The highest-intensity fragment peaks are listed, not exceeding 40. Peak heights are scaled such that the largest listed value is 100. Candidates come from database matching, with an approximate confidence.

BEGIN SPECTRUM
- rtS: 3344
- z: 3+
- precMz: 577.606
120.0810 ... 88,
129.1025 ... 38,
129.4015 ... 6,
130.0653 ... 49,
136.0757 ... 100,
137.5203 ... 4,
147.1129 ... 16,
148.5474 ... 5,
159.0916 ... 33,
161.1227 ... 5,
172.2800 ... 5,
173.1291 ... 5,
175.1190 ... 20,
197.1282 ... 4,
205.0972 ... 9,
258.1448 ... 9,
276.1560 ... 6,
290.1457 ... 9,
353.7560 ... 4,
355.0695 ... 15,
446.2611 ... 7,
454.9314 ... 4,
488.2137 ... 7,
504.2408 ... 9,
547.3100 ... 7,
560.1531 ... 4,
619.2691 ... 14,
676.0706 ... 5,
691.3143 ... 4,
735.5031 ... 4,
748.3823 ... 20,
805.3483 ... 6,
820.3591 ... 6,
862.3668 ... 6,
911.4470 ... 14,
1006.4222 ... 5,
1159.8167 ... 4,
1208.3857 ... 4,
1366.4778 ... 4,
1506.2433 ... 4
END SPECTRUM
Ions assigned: immonium Y 136.0757 | immonium F 120.0810 | y1-H2O 129.1025 | immonium W 159.0916 | y7 748.3823 | y1 147.1129 | y8 911.4470 | y2-H2O 258.1448 | y4 446.2611 | b4-NH3 488.2137 | y5 547.3100 | b6 820.3591 | y2 276.1560 | b5 691.3143
Putative peptide: KFDNWEYSNTGIEK, probability 0.99
Molecular formula: C78H111N19O26
Calculated mass: 1729.7948 Da
Cleavages seen: 7 of 13
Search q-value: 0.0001
Observed mass: 1729.796 Da
Order not fixed by the main ion series: K1-W5, S8-N9, G11-I12

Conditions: Digestion: trypsin. What were the spectra measured on? Q Exactive.